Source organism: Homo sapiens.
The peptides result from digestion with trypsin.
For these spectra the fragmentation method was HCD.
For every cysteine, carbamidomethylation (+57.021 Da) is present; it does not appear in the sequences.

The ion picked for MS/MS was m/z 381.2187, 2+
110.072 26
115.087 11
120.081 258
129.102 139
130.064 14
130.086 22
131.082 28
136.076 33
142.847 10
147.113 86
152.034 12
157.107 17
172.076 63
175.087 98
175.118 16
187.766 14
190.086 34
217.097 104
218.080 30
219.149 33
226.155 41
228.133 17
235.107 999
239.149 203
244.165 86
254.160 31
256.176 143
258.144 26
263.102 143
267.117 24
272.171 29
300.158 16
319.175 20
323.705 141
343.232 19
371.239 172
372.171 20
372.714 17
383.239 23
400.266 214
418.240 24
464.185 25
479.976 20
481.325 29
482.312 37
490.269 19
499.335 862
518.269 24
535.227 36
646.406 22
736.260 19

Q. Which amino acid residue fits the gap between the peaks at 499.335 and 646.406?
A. With a residue mass of 147.068, phenylalanine (F) matches the gap of 147.071.

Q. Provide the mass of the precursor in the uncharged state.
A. A neutral mass of 760.423 Da follows from (m/z − 1.00728) × 2.

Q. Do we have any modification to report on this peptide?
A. None to report.

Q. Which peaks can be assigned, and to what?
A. Imm-F = 120.081, y1-H2O = 129.102, y1-NH3 = 130.086, y1 = 147.113, y2-H2O = 226.155, a2 = 235.107, y2 = 244.165, int RP = 254.160, int VR = 256.176, b2 = 263.102, y5++ = 323.705, y3-NH3 = 383.239, y3 = 400.266, y4-H2O = 481.325, y4-NH3 = 482.312, y4 = 499.335, b4 = 518.269, y5 = 646.406

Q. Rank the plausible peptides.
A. DFVRPK (confidence 99%)